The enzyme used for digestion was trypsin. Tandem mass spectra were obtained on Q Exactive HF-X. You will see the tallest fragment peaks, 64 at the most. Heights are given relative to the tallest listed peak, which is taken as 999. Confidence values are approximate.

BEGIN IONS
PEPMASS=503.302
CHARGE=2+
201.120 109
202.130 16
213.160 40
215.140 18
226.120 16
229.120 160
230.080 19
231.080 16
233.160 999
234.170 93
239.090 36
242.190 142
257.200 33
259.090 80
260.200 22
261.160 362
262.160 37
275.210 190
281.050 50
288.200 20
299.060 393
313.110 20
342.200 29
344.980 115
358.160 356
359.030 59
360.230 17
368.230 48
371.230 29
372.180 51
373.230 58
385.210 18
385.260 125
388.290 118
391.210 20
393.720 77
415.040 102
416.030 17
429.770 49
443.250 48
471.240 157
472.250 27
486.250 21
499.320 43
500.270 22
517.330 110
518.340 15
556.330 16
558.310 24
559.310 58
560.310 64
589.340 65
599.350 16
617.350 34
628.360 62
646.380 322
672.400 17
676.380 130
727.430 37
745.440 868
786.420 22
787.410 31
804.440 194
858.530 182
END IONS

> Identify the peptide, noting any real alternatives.
FLVEEKIK (0.99)

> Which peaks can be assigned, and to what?
260.20 = y2, 388.29 = y3, 517.33 = y4, 646.38 = y5, 745.44 = y6, 373.23 = y6(2+), 858.53 = y7, 429.77 = y7(2+), 261.16 = b2, 360.23 = b3, 499.32 = y4-H2O, 628.36 = y5-H2O, 727.43 = y6-H2O, 358.16 = internal VEE, 371.23 = internal EKI, 500.27 = internal EEKI

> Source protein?
Ubiquitin carboxyl-terminal hydrolase (Usp5, A6ILL7), residues 463 to 470.

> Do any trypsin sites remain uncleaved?
Missed sites: 1, after K6.

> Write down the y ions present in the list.
y2, y3, y4, y5, y6 and y7.

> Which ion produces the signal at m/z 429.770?
m/z 429.770, ion y7(2+), the last 7 residues (LVEEKIK), charge 2+.